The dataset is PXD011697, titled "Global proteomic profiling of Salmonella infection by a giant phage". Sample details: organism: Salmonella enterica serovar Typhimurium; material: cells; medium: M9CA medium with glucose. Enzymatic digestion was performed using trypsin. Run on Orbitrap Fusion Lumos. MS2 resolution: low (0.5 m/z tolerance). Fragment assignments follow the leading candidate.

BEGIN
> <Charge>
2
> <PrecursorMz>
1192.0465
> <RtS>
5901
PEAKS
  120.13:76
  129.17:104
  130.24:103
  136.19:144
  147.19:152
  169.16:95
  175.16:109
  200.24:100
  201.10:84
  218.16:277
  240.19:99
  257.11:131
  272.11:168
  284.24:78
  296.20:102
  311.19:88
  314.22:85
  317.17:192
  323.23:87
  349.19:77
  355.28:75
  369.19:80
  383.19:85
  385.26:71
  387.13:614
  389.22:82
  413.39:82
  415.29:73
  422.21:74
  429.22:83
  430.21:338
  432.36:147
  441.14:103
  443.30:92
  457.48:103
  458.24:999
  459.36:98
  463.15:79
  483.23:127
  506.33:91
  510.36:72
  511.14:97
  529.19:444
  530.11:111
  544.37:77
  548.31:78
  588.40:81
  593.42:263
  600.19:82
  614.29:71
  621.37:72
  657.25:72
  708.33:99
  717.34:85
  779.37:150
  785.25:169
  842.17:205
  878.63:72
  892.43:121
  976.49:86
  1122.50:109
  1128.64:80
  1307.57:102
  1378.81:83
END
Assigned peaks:
y_1-H2O 129.17
immonium Y 136.19
y_1 147.19
y_2-H2O 200.24
y_2 218.16
b_2 272.11
y_3 317.17
b_3-H2O 369.19
b_3 387.13
y_4 430.21
b_4-NH3 441.14
b_4 458.24
b_4 M+1 459.36
b_5-H2O 511.14
b_5 529.19
b_5 M+1 530.11
y_5 593.42
b_6 657.25
y_6 708.33
y_7 779.37
b_7 785.25
b_8 842.17
y_8 892.43
y_10 1122.50
y_12 1307.57
y_13 1378.81
Best match: C[Carbamidomethyl]Q[Ammonia-loss]DAAQQGYANATELADYLVAK (more likely than not)
Observed mass: 2382.078 Da